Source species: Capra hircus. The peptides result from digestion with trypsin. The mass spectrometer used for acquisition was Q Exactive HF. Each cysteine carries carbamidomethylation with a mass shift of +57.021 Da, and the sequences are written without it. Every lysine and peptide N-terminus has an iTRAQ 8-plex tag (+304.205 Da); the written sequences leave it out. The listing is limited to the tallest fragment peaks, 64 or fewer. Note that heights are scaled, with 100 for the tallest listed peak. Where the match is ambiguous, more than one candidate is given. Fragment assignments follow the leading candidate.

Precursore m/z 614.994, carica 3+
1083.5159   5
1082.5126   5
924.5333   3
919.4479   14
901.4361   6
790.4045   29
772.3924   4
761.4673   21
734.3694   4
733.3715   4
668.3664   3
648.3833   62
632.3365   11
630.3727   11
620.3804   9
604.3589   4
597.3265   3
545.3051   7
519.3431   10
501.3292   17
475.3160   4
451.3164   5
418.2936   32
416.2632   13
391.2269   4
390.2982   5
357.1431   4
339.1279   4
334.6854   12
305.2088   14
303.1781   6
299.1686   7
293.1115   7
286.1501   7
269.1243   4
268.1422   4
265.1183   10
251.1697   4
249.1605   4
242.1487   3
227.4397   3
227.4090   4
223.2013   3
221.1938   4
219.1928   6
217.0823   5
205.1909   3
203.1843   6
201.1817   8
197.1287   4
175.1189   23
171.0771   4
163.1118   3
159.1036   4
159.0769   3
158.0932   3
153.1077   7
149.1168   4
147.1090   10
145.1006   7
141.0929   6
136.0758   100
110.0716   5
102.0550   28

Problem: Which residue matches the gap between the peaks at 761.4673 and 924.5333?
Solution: The residue matching the gap of 163.0660 is tyrosine (Y), residue mass 163.0633.

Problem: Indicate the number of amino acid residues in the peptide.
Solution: 13 residues long.

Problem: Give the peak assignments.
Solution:
175.1189,y1 +R
303.1781,y2 +Q
416.2632,y3 +I
545.3051,y4 +E
632.3365,y5 +S
790.4045,y7 +GT
919.4479,y8 +E
1082.5126,y9 +Y
418.2936,b1 +I
519.3431,b2 +T
648.3833,b3 +E
761.4673,b4 +I
924.5333,b5 +Y
158.0932,y1-NH3
286.1501,y2-NH3
772.3924,y7-H2O
901.4361,y8-H2O
501.3292,b2-H2O
630.3727,b3-H2O
390.2982,a1
159.0769,int(GT)
217.0823,int(SE)
242.1487,int(IQ)
265.1183,int(YE-CO)
293.1115,int(YE)
102.0550,immonium E
136.0758,immonium Y
1083.5159,y9 iso1

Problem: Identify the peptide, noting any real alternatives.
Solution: {"ITEIYEGTSEIQR": 0.99}

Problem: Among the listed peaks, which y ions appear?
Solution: y1, y2, y3, y4, y5, y7, y8 and y9.

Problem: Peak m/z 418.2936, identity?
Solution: Peak at m/z 418.2936, assigned b1: the first residue (I), charge 1+.

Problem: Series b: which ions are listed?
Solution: b1, b2, b3, b4 and b5.

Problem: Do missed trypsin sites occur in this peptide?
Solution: None.